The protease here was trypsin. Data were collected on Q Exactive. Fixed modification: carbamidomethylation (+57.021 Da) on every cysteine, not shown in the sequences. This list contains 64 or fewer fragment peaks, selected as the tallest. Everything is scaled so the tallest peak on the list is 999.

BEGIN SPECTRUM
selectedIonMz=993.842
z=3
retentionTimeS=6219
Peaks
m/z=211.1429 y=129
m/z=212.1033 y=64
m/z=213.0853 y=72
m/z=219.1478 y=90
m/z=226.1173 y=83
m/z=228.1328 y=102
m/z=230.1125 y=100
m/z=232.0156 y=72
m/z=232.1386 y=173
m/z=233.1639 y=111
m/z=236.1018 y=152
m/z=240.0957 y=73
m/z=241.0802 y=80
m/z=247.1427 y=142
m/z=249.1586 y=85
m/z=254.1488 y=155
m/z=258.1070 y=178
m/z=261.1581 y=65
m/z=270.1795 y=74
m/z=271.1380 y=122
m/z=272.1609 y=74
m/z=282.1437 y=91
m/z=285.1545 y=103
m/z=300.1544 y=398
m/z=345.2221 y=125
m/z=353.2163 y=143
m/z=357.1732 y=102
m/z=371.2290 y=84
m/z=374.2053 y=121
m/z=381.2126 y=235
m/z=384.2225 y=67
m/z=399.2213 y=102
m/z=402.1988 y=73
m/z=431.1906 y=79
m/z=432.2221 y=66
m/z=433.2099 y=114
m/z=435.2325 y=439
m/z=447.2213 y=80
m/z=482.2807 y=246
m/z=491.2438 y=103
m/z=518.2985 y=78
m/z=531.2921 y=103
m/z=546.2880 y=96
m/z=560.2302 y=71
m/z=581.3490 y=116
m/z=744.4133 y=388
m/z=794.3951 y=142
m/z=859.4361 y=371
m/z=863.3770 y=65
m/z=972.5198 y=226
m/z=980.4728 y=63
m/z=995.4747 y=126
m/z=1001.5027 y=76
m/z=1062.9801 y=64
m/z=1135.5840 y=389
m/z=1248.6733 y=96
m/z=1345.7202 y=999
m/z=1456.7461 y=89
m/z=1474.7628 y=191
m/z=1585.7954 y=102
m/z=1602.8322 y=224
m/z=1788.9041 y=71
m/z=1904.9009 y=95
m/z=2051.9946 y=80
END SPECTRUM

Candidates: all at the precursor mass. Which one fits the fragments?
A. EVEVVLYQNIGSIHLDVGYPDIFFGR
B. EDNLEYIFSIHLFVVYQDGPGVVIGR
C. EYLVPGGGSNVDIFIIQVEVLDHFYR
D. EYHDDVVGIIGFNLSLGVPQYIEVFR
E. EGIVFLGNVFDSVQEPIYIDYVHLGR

E fits best. The b and y ion matches total 1 for A, 2 for B, 0 for C, 0 for D and 16 for E.

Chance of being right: 99%
Peak assignments: 211.1429 (internal-PI), 219.1478 (internal-VF-CO), 228.1328 (internal-VQ), 230.1125 (internal-QE-CO), 232.1386 (y(2)+), 233.1639 (internal-FL-CO), 240.0957 (internal-QE-H2O), 247.1427 (internal-VF), 258.1070 (internal-QE), 261.1581 (internal-FL), 270.1795 (internal-GIV), 271.1380 (internal-GNV), 272.1609 (a(3)+), 282.1437 (b(3)-H2O+), 285.1545 (internal-LGN), 300.1544 (b(3)+), 345.2221 (y(3)+), 357.1732 (internal-VQE), 371.2290 (a(4)+), 374.2053 (internal-PIY), 381.2126 (b(4)-H2O+), 384.2225 (internal-LGNV), 399.2213 (b(4)+), 432.2221 (internal-FLGN), 482.2807 (y(4)+), 491.2438 (internal-IDYV), 518.2985 (a(5)+), 546.2880 (b(5)+), 581.3490 (y(5)+), 744.4133 (y(6)+), 859.4361 (y(7)+), 972.5198 (y(8)+), 1135.5840 (y(9)+), 1248.6733 (y(10)+), 1345.7202 (y(11)+), 1456.7461 (y(12)-H2O+), 1474.7628 (y(12)+), 1585.7954 (y(13)-NH3+), 1602.8322 (y(13)+), 1788.9041 (y(15)+)